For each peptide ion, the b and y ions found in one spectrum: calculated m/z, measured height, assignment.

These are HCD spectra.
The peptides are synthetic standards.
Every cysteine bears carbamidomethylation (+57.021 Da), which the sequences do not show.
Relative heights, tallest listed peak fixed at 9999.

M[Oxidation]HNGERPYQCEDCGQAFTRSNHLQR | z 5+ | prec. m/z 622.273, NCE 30
175.119[663] = y1
208.634[586] = y3^2+
285.102[861] = b2
410.555[862] = y10^3+
416.262[807] = y3
506.276[1169] = y8^2+
565.246[2636] = b9^2+
579.810[5600] = y9^2+
615.329[9999] = y10^2+
645.261[1010] = b10^2+
679.358[2822] = y11^2+
707.869[4345] = y12^2+
709.782[782] = b11^2+
767.296[1960] = b12^2+
787.884[1766] = y13^2+
845.397[1600] = y14^2+

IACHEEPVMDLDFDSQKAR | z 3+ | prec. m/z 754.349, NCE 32
175.119[1741] = y1
185.128[840] = b2
246.156[1470] = y2
295.174[1529] = y5^2+
345.159[1261] = b3
352.688[1379] = y6^2+
370.655[188] = b6^2+
374.251[1310] = y3
419.182[4521] = b7^2+
426.222[3484] = y7^2+
468.716[1333] = b8^2+
482.218[1097] = b4
483.736[2027] = y8^2+
502.310[712] = y4
534.236[390] = b9^2+
540.278[2398] = y9^2+
589.342[5966] = y5
591.750[2339] = b10^2+
597.791[1027] = y10^2+
611.261[2401] = b5
663.311[1733] = y11^2+
704.369[6479] = y6
705.805[364] = b12^2+
740.303[8979] = b6
761.372[2367] = y13^2+
825.893[255] = y14^2+
837.356[1387] = b7
851.437[6210] = y7
890.415[1155] = y15^2+
936.424[5512] = b8
958.944[2016] = y16^2+
966.464[9999] = y8
1067.465[898] = b9
1079.548[2654] = y9
1182.492[3308] = b10
1194.575[3154] = y10
1295.576[234] = b11
1325.615[1820] = y11
1410.603[688] = b12
1521.737[609] = y13

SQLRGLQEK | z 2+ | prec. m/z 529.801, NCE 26
147.113[5292] = y1
216.098[2722] = b2
276.155[4033] = y2
392.227[359] = b7^2+
422.256[384] = y7^2+
456.749[1232] = b8^2+
485.283[1354] = b4
486.285[372] = y8^2+
542.305[316] = b5
574.320[1103] = y5
655.389[2556] = b6
730.421[503] = y6
783.447[8256] = b7
843.505[2494] = y7
912.490[9999] = b8

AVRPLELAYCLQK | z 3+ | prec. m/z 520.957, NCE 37
147.113[837] = y1
164.111[70] = b3^2+
171.113[388] = b2
212.637[51] = b4^2+
269.179[88] = b5^2+
274.647[36] = y4^2+
275.171[1100] = y2
327.214[1709] = b3
333.700[415] = b6^2+
356.178[320] = y5^2+
388.255[1393] = y3
390.242[278] = b7^2+
391.697[29] = y6^2+
424.267[181] = b4
425.761[150] = b8^2+
507.293[28] = b9^2+
537.351[2282] = b5
548.286[2568] = y4
666.393[9999] = b6
695.879[107] = y11^2+
711.349[3066] = y5
745.413[42] = y12^2+
779.477[2347] = b7
782.387[2175] = y6
850.515[1118] = b8
895.471[429] = y7
1013.578[172] = b9
1173.609[63] = b10

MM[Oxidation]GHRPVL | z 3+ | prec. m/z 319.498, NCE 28
132.102[9999] = y1
231.170[1581] = y2
279.083[1112] = b2
311.195[7841] = y5^2+
315.136[2895] = b5^2+
328.223[2228] = y3
339.706[4475] = y6^2+
363.662[2429] = b6^2+
413.224[4624] = y7^2+
484.324[6479] = y4
621.383[3474] = y5
629.265[1556] = b5
678.405[3200] = y6

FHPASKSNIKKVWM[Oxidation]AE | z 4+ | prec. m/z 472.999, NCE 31
148.060[2607] = y1
219.098[1006] = y2
285.135[9999] = b2
366.133[135] = y3
382.187[76] = b3
435.217[229] = b8^2+
454.239[85] = y7^2+
503.269[98] = y13^3+
508.621[871] = b13^3+
510.781[28] = y8^2+
535.620[837] = y14^3+
540.257[115] = b5
552.212[54] = y4
557.633[50] = b14^3+
567.802[30] = y9^2+
581.307[292] = y15^3+
581.312[292] = b15^3+
619.854[51] = b11^2+
669.388[44] = b12^2+
718.882[205] = y12^2+
754.401[185] = y13^2+
762.428[114] = b13^2+
779.376[122] = y6
802.927[60] = y14^2+
907.471[39] = y7

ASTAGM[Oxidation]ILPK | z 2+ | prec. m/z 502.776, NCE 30
147.113[1645] = y1
159.076[1990] = b2
244.166[9999] = y2
260.124[380] = b3
337.699[171] = y6^2+
357.250[1715] = y3
373.217[878] = y7^2+
423.741[798] = y8^2+
470.334[640] = y4
617.369[1150] = y5
648.302[210] = b7
674.391[8188] = y6
745.428[6694] = y7
846.475[2976] = y8
933.507[546] = y9

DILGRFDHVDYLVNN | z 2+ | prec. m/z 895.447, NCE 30
133.061[253] = y1
229.118[468] = b2
247.104[1363] = y2
342.202[105] = b3
346.172[669] = y3
459.256[187] = y4
477.743[1272] = b8^2+
527.277[1201] = b9^2+
555.325[249] = b5
584.791[9906] = b10^2+
666.323[9999] = b11^2+
702.393[188] = b6
722.865[4987] = b12^2+
772.399[1103] = b13^2+
817.420[1493] = b7
829.420[626] = b14^2+
954.479[1058] = b8
1053.548[900] = b9
1168.575[1521] = b10
1331.638[714] = b11
1444.722[720] = b12
1543.790[292] = b13

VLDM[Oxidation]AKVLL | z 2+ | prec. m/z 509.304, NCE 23
132.102[3142] = y1
213.160[4338] = b2
245.186[2263] = y2
328.187[880] = b3
337.681[208] = b6^2+
344.254[172] = y3
345.715[83] = y6^2+
387.215[792] = b7^2+
403.228[1468] = y7^2+
443.757[2566] = b8^2+
459.770[2510] = y8^2+
472.349[474] = y4
475.222[343] = b4
543.386[857] = y5
546.259[531] = b5
674.354[2568] = b6
690.422[1162] = y6
773.423[6991] = b7
805.449[9999] = y7
886.507[5073] = b8
918.533[1431] = y8

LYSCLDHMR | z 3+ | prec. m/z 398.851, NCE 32
175.119[4638] = y1
222.113[531] = y3^2+
277.155[503] = b2
279.626[311] = y4^2+
306.159[2447] = y2
336.168[818] = y5^2+
416.184[3064] = y6^2+
443.218[9999] = y3
459.700[2866] = y7^2+
524.217[186] = b4
541.231[946] = y8^2+
558.245[7089] = y4
671.329[7118] = y5
831.360[2573] = y6
918.392[2734] = y7

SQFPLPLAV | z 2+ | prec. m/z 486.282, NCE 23
118.086[5737] = y1
189.123[9999] = y2
216.098[6723] = b2
363.166[3117] = b3
399.260[5917] = y4
573.303[5727] = b5
670.356[3559] = b6
783.440[9521] = b7
854.477[7167] = b8

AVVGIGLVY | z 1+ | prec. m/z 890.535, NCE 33
171.113[2558] = b2
182.081[164] = y1
270.181[3296] = b3
281.150[1286] = y2
327.203[9999] = b4
440.287[5532] = b5
451.255[88] = y4
497.308[6362] = b6
610.392[3940] = b7
621.361[185] = y6
709.461[490] = b8
720.429[283] = y7